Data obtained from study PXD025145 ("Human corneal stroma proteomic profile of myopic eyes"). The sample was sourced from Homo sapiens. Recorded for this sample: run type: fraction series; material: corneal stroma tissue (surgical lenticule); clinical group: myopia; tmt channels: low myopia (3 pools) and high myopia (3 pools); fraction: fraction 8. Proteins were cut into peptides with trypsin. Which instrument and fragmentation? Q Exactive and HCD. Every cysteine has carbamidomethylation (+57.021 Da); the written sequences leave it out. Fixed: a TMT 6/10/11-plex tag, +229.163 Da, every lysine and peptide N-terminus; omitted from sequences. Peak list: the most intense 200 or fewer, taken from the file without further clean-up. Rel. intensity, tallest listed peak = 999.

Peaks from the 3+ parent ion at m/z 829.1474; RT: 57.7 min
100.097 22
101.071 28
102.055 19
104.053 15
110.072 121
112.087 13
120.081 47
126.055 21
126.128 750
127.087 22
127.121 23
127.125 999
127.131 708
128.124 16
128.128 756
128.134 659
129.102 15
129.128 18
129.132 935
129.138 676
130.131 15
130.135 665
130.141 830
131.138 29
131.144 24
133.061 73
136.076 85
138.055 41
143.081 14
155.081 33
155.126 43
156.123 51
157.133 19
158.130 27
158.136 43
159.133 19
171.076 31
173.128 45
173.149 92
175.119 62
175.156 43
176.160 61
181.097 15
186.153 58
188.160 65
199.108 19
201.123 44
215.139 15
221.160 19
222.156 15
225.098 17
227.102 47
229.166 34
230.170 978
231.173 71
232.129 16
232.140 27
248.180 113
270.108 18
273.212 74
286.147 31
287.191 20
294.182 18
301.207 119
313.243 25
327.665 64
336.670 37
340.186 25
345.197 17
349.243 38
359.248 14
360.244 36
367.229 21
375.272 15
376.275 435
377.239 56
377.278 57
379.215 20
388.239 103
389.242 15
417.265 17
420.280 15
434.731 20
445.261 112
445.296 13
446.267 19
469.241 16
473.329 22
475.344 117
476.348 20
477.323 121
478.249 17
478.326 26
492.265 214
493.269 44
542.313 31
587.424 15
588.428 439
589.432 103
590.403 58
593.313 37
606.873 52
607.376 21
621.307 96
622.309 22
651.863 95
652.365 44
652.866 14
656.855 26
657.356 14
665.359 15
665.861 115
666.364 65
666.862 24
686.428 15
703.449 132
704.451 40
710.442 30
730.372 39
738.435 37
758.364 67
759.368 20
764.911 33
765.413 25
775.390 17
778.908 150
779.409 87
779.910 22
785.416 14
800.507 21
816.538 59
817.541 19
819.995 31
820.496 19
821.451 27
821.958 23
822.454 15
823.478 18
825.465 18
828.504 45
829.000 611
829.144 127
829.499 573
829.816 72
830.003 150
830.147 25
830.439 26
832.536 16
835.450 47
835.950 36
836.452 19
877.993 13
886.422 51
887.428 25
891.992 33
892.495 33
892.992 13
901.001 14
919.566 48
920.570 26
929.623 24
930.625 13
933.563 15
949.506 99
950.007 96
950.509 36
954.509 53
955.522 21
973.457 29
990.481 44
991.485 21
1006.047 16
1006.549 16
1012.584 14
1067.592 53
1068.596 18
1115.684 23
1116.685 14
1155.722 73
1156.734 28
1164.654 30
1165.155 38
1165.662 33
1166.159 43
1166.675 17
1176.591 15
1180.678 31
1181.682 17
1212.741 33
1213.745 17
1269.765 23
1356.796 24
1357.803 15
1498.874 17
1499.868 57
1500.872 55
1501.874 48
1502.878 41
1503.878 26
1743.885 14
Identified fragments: 127.125 -> reporter | 230.170 -> intact tag | 129.132 -> reporter | 130.141 -> reporter | 128.128 -> reporter | 126.128 -> reporter | 127.131 -> reporter | 129.138 -> reporter | 130.135 -> reporter | 128.134 -> reporter | 588.428 -> y3 | 376.275 -> y1 | 492.265 -> b2 | 778.908 -> b9++ | 703.449 -> y4 | 829.144 -> precursor+++ | 110.072 -> immonium H | 475.344 -> y2 | 665.861 -> b7++ | 589.432 -> y3 isotope | 949.506 -> b12++ | 950.007 -> b12++ isotope | 621.307 -> b3 | 779.409 -> b9++ isotope | 1155.722 -> y8 | 231.173 -> intact tag isotope | 758.364 -> b4 | 666.364 -> b7++ isotope | 816.538 -> y5 | 377.278 -> y1 isotope | 377.239 -> b1 | 886.422 -> b5 | 835.450 -> b10++ | 120.081 -> immonium F | 493.269 -> b2 isotope | 704.451 -> y4 isotope | 730.372 -> a4 | 349.243 -> a1 | 593.313 -> a3 | 950.509 -> b12++ 2nd isotope | 835.950 -> b10++ isotope | 892.495 -> b11++ isotope | 891.992 -> b11++ | 973.457 -> b6 | 131.138 -> reporter | 101.071 -> immonium Q | 1156.734 -> y8 isotope | 656.855 -> b7-H2O++ | 340.186 -> int(PEI) | 887.428 -> b5 isotope | 929.623 -> y6 | 131.144 -> reporter | 666.862 -> b7++ 2nd isotope | 127.121 -> reporter | 779.910 -> b9++ 2nd isotope | 622.309 -> b3 isotope | 800.507 -> y10++ | 759.368 -> b4 isotope | 476.348 -> y2 isotope | 102.055 -> immonium E | 836.452 -> b10++ 2nd isotope | 817.541 -> y5 isotope | 129.128 -> reporter | 823.478 -> precursor-NH3+++ | 1006.549 -> b13++ isotope | 1006.047 -> b13++ | 128.124 -> reporter | 130.131 -> reporter | 686.428 -> y4-NH3 | 359.248 -> y1-NH3 | 657.356 -> b7-H2O++ isotope | 930.625 -> y6 isotope | 892.992 -> b11++ 2nd isotope
Call: FDEHQSKPEILN[Deamidated]LVK (99%)
PTMs: deamidation on N12; Chemical formula: C105[13C]12H188N23[15N]3O32; Calculated monoisotopic mass: 2484.4197 Da; Precursor error: +0.3 ppm; Intensity explained: 68%; Bond coverage: 13 of 14; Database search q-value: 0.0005; Source protein: Collagen alpha-3(VI) chain (COL6A3, P12111); Residues: 890-904; Organism: Homo sapiens; Measured neutral mass: 2484.420 Da